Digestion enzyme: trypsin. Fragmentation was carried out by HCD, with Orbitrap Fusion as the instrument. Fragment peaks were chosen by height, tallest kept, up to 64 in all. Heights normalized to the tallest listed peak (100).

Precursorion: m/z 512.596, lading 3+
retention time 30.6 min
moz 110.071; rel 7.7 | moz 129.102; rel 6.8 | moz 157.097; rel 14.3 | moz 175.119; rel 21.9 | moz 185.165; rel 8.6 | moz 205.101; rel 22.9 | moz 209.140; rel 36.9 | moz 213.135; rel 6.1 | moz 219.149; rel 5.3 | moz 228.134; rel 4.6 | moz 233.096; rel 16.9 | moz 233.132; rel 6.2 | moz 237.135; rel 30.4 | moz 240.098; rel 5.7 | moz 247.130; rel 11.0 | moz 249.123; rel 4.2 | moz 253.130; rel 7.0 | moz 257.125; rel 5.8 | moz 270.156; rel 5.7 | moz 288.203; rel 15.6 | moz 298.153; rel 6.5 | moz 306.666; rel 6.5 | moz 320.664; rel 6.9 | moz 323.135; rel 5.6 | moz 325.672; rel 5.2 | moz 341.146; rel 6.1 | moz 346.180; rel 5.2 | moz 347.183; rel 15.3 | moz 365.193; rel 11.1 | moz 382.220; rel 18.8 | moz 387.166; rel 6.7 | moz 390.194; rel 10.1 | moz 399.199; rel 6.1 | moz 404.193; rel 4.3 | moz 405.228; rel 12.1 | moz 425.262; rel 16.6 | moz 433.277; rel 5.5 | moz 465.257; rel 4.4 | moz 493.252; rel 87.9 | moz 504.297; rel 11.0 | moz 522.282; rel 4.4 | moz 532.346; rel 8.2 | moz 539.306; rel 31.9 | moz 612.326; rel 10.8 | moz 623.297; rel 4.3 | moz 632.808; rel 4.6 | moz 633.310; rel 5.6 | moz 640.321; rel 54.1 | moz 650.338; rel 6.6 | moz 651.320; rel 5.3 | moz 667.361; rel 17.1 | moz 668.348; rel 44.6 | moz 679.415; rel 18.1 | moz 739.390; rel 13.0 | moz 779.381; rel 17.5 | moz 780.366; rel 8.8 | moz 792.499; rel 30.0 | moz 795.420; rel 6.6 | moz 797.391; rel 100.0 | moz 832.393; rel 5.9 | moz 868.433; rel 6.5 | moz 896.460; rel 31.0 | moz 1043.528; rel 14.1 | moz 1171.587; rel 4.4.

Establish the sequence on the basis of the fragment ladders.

The neutral mass calculated from the precursor m/z 512.596 and charge 3+ is 1534.766 Da.

With water plus a proton (19.018) as the starting point, the y ladder from the C-terminus reads:
y1 175.119: +156.101 = R
y2 288.203: +113.084 = L/I
y3 425.262: +137.059 = H
y4 539.306: +114.044 = N
y5 668.348: +129.042 = E
y6 797.391: +129.043 = E
y7 896.460: +99.069 = V
y8 1043.528: +147.068 = F
y9 1171.587: +128.059 = Q
Interval from the last y ion to the full peptide (MH+): 364.19 = a gap of unknown composition

b ladder, starting at 1.007 for a proton, read from the N-terminus:
b2 237.135: +236.128 = perhaps H + V (order unknown)
b3 365.193: +128.058 = Q
b4 493.252: +128.059 = Q
b5 640.321: +147.069 = F
b6 739.390: +99.069 = V
b7 868.433: +129.043 = E

So far the sequence reads <gap 236.128>QQFVEENHLR, with masses in place of the unread parts. I and L are not distinguished.

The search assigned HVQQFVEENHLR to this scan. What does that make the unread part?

HV weighs 236.127, for the gap of 236.128.
The peptide's calculated mass is 1534.764 Da.

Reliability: very strong
Fragment ions: 110.071 [H immonium], 175.119 [y1], 209.140 [a2], 213.135 [y3(2+)], 228.134 [internal VQ], 237.135 [b2], 247.130 [b4(2+)], 257.125 [internal QQ], 270.156 [y4(2+)], 288.203 [y2], 320.664 [b5(2+)], 325.672 [y5-H2O(2+)], 347.183 [b3-H2O], 365.193 [b3], 390.194 [y6-H2O(2+)], 399.199 [y6(2+)], 404.193 [internal QQF], 425.262 [y3], 465.257 [a4], 493.252 [b4], 522.282 [y4-NH3], 539.306 [y4], 612.326 [a5], 623.297 [b5-NH3], 640.321 [b5], 651.320 [y5-NH3], 668.348 [y5], 739.390 [b6], 779.381 [y6-H2O], 780.366 [y6-NH3], 797.391 [y6], 868.433 [b7], 896.460 [y7], 1043.528 [y8], 1171.587 [y9]
Likely interfering peptide: ETQYVMVR (2+), giving 405.228 [y3], 504.297 [y4], 667.361 [y5], 795.420 [y6]